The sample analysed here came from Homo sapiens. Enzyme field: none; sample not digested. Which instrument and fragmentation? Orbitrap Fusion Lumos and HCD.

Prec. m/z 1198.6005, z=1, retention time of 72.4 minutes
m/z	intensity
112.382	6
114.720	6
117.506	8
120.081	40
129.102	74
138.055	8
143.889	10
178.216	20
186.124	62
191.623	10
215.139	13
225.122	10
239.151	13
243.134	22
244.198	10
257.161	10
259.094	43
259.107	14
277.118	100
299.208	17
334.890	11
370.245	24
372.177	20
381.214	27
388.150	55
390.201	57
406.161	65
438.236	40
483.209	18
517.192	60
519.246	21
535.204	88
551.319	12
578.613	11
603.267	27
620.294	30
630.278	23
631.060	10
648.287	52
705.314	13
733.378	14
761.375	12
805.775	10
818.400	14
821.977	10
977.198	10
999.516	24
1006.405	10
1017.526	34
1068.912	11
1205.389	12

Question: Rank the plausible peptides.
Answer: {"EEFELLGKAY": "99%"}

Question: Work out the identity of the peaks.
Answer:
mz,ion
381.214,y3
438.236,y4
551.319,y5
259.094,b2
406.161,b3
535.204,b4
648.287,b5
761.375,b6
818.400,b7
1017.526,b9
630.278,b5-H2O
999.516,b9-H2O
620.294,a5
733.378,a6
257.161,int GKA
299.208,int LGK
370.245,int LGKA
390.201,int FEL
519.246,int EFEL
120.081,F immonium

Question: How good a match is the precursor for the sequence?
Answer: m/z calculated: 1198.5990. Resulting error: +1.2 ppm.